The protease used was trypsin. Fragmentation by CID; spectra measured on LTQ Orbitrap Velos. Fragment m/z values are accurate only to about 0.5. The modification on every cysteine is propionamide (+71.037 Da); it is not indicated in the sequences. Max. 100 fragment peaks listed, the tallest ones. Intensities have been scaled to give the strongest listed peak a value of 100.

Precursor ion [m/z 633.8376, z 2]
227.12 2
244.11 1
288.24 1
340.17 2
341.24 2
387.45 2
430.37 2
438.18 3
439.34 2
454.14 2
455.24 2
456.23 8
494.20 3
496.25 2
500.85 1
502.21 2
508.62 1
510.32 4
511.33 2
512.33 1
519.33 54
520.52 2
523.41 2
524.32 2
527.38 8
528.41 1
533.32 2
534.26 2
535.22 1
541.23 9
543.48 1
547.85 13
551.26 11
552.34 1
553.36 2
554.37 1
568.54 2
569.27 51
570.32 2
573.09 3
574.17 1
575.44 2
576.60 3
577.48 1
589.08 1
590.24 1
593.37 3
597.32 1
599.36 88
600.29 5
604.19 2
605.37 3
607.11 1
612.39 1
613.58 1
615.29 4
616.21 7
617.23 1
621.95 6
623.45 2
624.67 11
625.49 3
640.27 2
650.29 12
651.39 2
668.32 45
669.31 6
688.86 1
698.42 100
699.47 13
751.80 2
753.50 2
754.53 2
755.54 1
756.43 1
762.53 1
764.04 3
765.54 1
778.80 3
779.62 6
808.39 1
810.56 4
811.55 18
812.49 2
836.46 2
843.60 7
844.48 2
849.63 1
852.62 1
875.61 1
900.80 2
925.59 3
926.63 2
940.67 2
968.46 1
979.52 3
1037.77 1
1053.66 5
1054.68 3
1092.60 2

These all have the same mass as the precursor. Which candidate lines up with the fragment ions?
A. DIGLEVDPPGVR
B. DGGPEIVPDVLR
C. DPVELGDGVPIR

Option: B; peptide: DGGPEIVPDVLR.

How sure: 99%
Assigned peaks:
mz,ion
599.36,y5
698.42,y6
811.55,y7
940.67,y8
519.33,y9++
547.85,y10++
456.23,b5
569.27,b6
668.32,b7
979.52,b10
438.18,b5-H2O
551.26,b6-H2O
650.29,b7-H2O
541.23,a6
624.67,precursor-H2O++
552.34,b6-H2O 13C
570.32,b6 13C
600.29,y5 13C
651.39,b7-H2O 13C
669.31,b7 13C
699.47,y6 13C
812.49,y7 13C